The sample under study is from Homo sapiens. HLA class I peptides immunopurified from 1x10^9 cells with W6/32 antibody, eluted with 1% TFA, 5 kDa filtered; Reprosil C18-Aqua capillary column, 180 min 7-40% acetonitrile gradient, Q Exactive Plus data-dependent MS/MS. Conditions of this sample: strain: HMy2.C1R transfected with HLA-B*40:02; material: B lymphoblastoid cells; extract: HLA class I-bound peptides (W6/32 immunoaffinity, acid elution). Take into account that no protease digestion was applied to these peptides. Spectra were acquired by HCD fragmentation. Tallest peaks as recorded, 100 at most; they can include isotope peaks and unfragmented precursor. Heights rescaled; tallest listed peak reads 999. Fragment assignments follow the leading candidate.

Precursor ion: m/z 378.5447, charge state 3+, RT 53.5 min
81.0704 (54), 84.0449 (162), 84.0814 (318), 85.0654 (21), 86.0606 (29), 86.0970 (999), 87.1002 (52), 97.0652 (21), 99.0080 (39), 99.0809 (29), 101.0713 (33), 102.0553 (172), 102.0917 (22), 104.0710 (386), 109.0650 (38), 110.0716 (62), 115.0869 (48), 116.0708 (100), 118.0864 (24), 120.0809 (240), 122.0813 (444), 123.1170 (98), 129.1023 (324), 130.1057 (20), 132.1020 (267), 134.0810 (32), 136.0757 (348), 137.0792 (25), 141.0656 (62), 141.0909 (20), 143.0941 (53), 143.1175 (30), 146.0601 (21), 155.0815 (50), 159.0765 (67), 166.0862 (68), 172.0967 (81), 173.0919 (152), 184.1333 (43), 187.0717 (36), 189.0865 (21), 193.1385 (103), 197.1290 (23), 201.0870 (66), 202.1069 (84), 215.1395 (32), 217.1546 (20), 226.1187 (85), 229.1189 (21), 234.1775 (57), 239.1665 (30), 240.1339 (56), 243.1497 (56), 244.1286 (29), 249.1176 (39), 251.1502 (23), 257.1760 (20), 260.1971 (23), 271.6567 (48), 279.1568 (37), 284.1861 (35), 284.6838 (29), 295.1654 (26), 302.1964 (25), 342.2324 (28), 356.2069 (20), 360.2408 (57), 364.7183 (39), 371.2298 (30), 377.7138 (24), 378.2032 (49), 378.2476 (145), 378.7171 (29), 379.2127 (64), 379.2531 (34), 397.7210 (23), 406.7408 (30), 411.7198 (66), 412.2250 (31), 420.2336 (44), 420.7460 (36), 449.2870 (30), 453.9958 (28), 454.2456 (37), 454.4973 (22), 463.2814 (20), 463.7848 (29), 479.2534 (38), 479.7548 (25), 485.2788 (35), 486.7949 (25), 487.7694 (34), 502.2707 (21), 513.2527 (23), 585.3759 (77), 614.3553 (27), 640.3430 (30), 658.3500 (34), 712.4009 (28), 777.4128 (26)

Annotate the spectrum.
132.1020 [y(1) +L], 295.1654 [y(2) +Y], 244.1286 [b(2) +KD], 614.3553 [b(5) +KEL], 356.2069 [b(6)++ +P], 420.2336 [b(7)++ +Q], 226.1187 [b(2)-H2O], 411.7198 [b(7)-NH3++], 371.2298 [internal KEL], 84.0449 [immonium E-H2O], 84.0814 [immonium K-NH3], 86.0970 [immonium L/I], 101.0713 [immonium Q], 102.0553 [immonium E], 136.0757 [immonium Y], 87.1002 [immonium L/I isotope], 137.0792 [immonium Y isotope], 412.2250 [b(7)-NH3++ isotope]

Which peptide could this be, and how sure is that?
KDKELPQYL [0.95]

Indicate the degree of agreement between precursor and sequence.
The m/z calculates to 378.5449, so the error is -0.5 ppm.

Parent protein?
MHC class II transactivator (CIITA, P33076), residues 729 to 737.

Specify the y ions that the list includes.
y1 and y2.